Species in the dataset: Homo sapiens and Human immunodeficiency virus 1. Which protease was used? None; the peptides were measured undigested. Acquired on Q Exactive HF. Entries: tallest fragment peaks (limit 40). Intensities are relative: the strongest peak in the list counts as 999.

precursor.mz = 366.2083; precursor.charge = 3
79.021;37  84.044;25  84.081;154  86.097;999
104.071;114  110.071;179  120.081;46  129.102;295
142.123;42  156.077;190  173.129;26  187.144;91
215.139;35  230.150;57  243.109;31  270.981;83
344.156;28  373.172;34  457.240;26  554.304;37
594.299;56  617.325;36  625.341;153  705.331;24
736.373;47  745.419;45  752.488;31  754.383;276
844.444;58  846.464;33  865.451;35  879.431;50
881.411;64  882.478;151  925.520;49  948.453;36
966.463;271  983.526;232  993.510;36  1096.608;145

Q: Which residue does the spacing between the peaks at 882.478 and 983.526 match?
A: A residue mass of 101.048, that of threonine (T), matches the observed gap of 101.048.

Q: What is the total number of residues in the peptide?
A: Length: 9 residues.

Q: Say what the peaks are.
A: 156.077 = y(1), 554.304 = y(4), 625.341 = y(5), 754.383 = y(6), 882.478 = y(7), 983.526 = y(8), 215.139 = b(2), 736.373 = y(6)-18, 865.451 = y(7)-17, 187.144 = a(2), 1096.608 = precursor, 230.150 = int(TK), 84.044 = imm(E-18), 84.081 = imm(K-17), 86.097 = imm(L/I), 110.071 = imm(H)

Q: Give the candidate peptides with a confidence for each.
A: LTKEAIREH (confidence 99%)

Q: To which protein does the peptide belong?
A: Transcription elongation factor A protein 1 (TCEA1, P23193, Homo sapiens), residues 240 to 248.

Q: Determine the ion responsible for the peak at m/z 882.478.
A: m/z 882.478 = y(7); the last 7 residues (KEAIREH), charge 1+.

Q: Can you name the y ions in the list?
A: y1, y4, y5, y6, y7 and y8.

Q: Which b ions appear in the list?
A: b2.